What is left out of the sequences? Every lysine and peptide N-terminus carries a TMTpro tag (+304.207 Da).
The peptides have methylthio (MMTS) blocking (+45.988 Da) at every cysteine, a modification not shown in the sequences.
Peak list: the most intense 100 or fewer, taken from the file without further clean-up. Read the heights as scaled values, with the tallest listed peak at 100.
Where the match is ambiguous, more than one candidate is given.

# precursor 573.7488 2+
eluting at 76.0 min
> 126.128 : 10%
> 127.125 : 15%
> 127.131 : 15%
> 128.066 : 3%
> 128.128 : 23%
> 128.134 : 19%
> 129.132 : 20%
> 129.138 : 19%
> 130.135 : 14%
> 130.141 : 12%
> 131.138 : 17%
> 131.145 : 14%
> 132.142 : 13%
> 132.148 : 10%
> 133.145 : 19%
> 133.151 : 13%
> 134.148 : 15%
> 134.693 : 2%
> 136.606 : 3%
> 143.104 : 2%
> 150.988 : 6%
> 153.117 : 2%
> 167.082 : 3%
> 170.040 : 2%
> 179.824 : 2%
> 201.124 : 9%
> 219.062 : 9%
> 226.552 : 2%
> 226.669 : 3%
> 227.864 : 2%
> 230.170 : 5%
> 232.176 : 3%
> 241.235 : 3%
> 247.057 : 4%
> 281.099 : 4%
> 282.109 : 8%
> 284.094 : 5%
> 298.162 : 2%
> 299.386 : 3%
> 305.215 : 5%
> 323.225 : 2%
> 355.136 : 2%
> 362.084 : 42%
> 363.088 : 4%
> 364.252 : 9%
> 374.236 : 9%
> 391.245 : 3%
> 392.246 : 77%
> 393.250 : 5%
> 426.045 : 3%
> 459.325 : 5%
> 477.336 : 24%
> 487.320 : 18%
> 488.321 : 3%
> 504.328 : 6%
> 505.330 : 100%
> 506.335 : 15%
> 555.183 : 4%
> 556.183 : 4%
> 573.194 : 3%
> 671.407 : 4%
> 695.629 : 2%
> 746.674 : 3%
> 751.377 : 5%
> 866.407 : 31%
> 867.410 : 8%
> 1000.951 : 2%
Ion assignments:
* 281.099 = y2+
* 392.246 = b1+
* 505.330 = b2+
* 751.377 = b4+
* 866.407 = b5+
* 487.320 = b2-H2O+
* 364.252 = a1+
* 477.336 = a2+
* 219.062 = int. PC-CO
* 247.057 = int. PC
* 362.084 = int. PCD
* 305.215 = cleaved tag
* 126.128 = reporter
* 127.125 = reporter
* 127.131 = reporter
* 128.128 = reporter
* 128.134 = reporter
* 129.132 = reporter
* 129.138 = reporter
* 130.135 = reporter
* 130.141 = reporter
* 131.138 = reporter
* 131.145 = reporter
* 132.142 = reporter
* 132.148 = reporter
* 133.145 = reporter
* 133.151 = reporter
* 134.148 = reporter
* 363.088 = int. PCD M+1
* 393.250 = b1+ M+1
* 488.321 = b2-H2O+ M+1
* 506.335 = b2+ M+1
* 867.410 = b5+ M+1
Possible peptides:
- SLPCDIC | 90%
Calculated monoisotopic mass: 1145.4914 Da | Explained intensity: 83% | Cleavages seen: 4 of 6 | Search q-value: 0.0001 | Protein match: Prosaposin (PSAP, P07602) | Protein positions: 60-66 | Species: Homo sapiens | Peptide ends: one end was not made by the enzyme | Residues the ladder does not order: P3-C4, I6-C7

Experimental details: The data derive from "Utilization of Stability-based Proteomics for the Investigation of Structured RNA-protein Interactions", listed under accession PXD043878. In terms of species, the sample is from Homo sapiens. Sample conditions: strain: LNCaP; material: nuclear lysate. The protein sample was treated with trypsin for digestion. The spectra come from Orbitrap Exploris 480, and fragmentation was by HCD.